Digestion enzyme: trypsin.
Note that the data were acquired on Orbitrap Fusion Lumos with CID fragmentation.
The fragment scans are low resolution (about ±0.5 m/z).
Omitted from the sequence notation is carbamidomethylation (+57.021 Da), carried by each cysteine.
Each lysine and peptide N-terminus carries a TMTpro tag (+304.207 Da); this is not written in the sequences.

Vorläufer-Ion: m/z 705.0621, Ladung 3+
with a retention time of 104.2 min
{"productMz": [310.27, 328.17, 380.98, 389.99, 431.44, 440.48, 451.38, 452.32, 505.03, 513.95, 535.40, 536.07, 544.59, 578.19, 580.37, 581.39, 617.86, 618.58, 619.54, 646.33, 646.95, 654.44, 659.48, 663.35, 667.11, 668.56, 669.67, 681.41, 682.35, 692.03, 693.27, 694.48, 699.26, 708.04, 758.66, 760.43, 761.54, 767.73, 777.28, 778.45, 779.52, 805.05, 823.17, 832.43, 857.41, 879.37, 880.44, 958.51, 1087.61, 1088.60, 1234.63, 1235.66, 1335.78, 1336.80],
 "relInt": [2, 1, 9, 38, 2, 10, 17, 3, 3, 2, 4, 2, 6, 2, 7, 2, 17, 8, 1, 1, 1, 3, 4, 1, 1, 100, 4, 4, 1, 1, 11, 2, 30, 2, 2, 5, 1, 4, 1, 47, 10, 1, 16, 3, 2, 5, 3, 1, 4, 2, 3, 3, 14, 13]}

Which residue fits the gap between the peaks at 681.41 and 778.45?
The difference is 97.04, which corresponds to proline (P), residue mass 97.05.

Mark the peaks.
mz,ion
380.98,y_4-H2O²⁺
389.99,y_4²⁺
440.48,y_5²⁺
451.38,y_1
452.32,y_1+i
513.95,y_6²⁺
535.40,b_6-H2O²⁺
544.59,b_6²⁺
580.37,y_2
581.39,y_2+i
617.86,b_7²⁺
659.48,b_8-H2O²⁺
668.56,b_8²⁺
681.41,y_3
682.35,y_3+i
699.26,p-H2O³⁺
760.43,y_4-H2O
761.54,y_4-H2O+i
778.45,y_4
779.52,y_4+i
823.17,b_11-H2O²⁺
832.43,b_11²⁺
879.37,y_5
880.44,y_5+i
958.51,b_5
1087.61,b_6
1088.60,b_6+i
1234.63,b_7
1235.66,b_7+i
1335.78,b_8
1336.80,b_8+i

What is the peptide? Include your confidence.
{"LLYYTEFTPTEK": 0.99}

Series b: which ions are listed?
b5, b6, b7, b8 and b11.

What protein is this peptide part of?
Beta-2-microglobulin (B2M, P61769), residues 84 to 95.

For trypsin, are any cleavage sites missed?
None.